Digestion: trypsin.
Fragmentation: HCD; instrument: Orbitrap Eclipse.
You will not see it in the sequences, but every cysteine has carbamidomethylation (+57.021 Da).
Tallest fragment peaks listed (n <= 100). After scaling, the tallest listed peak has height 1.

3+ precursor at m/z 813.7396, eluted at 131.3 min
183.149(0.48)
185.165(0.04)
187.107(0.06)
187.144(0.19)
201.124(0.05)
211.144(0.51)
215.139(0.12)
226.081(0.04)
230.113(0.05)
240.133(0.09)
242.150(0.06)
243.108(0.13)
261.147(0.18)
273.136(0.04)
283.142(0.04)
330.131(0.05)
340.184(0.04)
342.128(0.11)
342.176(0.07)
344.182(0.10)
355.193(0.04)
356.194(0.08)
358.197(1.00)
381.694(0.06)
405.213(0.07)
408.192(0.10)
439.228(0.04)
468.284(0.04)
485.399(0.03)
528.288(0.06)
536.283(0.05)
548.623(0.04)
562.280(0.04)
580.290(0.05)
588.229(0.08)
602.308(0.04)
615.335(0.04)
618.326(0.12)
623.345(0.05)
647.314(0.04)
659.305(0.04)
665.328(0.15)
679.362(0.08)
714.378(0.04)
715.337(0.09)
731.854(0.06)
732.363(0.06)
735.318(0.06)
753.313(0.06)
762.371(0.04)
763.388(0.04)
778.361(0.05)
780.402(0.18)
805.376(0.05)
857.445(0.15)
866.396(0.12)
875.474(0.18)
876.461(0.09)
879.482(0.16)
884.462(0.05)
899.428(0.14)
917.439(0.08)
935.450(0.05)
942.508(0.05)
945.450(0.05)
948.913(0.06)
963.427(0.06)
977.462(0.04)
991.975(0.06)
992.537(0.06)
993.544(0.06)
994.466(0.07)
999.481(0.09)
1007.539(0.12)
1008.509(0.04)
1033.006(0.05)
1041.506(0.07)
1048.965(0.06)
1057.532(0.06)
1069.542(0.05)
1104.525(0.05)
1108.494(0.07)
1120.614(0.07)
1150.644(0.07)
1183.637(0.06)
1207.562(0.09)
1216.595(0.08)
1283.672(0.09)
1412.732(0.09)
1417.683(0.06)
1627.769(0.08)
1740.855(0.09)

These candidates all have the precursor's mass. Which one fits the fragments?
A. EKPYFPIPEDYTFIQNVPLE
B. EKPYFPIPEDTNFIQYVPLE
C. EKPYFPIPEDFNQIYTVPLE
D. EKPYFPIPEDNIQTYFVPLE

Answer: A
b and y ions matched to peaks: 12 for A, 10 for B, 10 for C and 10 for D.

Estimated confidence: very strong
Assignments: 240.13 b2-H2O+; 261.15 y2+; 340.18 y3-H2O+; 342.13 internal PED; 342.18 internal QNV; 355.19 b3+; 356.19 internal IQN; 358.20 y3+; 381.69 b6++; 408.19 internal PYF; 439.23 internal QNVP; 536.28 internal KPYF; 618.33 internal PYFPI; 647.31 b5-H2O+; 665.33 b5+; 731.85 b12-H2O++; 753.31 internal PEDYTF; 762.37 b6+; 805.38 b13-H2O++; 857.45 b7-H2O+; 875.47 b7+; 942.51 y8-NH3+; 991.98 b16++; 1033.01 b17-NH3++; 1041.51 b17++; 1216.60 b10+; 1627.77 b13+; 1740.86 b14+